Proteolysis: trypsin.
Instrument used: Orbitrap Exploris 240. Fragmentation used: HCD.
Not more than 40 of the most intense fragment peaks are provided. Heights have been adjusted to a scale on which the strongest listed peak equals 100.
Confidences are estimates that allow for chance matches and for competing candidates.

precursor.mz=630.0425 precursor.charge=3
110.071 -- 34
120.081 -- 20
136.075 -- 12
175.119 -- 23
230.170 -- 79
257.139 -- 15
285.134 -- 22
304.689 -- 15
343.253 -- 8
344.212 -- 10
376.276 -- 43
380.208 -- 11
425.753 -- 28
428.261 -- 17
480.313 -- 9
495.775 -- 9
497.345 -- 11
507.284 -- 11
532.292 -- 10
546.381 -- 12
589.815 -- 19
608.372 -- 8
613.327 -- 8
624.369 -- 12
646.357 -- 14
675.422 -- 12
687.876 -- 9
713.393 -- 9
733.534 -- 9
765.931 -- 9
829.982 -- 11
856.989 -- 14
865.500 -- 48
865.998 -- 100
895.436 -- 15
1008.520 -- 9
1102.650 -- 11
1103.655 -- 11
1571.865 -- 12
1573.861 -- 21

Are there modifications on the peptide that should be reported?
Modified: yes (a TMT 6/10/11-plex tag on the N-terminus, a TMT 6/10/11-plex tag on K9 and a TMT 6/10/11-plex tag on K10).

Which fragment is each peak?
376.276	y1 +K[TMT6plex]
733.534	y2 +K[TMT6plex]
497.345	y4++ +LF
344.212	b1 +[TMT6plex]-N
532.292	b3 +ST
895.436	b6 +FSE
1008.520	b7 +L
624.369	prec-NH3+++
120.081	immonium F
230.170	intact tag

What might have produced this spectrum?
[TMT6plex]-NSTFSELFK[TMT6plex]K[TMT6plex] (very strong)

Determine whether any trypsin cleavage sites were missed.
Count: 1. Location: after K9.

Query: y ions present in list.
y1, y2 and y4.

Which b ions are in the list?
b1, b3, b6 and b7.